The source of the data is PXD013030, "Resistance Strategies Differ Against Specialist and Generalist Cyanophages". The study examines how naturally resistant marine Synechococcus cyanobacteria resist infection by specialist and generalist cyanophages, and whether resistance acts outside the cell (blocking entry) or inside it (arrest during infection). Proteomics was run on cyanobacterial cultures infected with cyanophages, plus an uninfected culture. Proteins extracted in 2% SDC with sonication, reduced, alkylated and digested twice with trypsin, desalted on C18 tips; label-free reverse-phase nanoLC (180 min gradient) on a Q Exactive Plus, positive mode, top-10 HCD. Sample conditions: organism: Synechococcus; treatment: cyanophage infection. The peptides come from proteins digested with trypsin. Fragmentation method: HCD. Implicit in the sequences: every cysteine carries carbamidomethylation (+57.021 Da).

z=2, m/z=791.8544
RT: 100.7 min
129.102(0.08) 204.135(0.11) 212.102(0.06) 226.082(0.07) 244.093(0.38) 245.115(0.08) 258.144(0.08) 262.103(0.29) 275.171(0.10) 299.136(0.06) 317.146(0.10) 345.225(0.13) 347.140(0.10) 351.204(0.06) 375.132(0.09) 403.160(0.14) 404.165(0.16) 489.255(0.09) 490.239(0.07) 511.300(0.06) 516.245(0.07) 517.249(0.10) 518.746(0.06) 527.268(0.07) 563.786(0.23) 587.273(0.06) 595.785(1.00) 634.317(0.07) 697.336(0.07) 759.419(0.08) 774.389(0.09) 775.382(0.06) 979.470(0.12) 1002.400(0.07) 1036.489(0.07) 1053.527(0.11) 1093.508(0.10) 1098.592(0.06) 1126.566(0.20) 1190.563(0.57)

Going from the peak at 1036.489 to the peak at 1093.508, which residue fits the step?
The residue matching the gap of 57.019 is glycine (G), residue mass 57.021.

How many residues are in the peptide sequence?
16 residues in total.

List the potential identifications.
SSSMPGGPGQAM[+15.9949]QFGK - high

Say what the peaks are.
{"y12 2+": 595.785, "y12": 1190.563, "b3-H2O": 244.093, "b3": 262.103, "y12-CH4SO 2+": 563.786, "y12-CH4SO": 1126.566, "y9": 979.470, "y2": 204.135, "y11": 1093.508, "internal QAM[+15.9949]": 347.140, "b4-H2O": 375.132, "y1-H2O": 129.102, "y6": 697.336, "y9 2+": 490.239, "y10": 1036.489, "internal PGG": 212.102, "y10 2+": 518.746, "y12-NH3 2+": 587.273, "y3": 351.204}

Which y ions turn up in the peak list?
y2, y3, y6, y9, y10, y11 and y12.

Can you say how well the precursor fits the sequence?
Calculated m/z 791.8531 implies an error of +1.7 ppm.

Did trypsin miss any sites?
Missed sites: 0.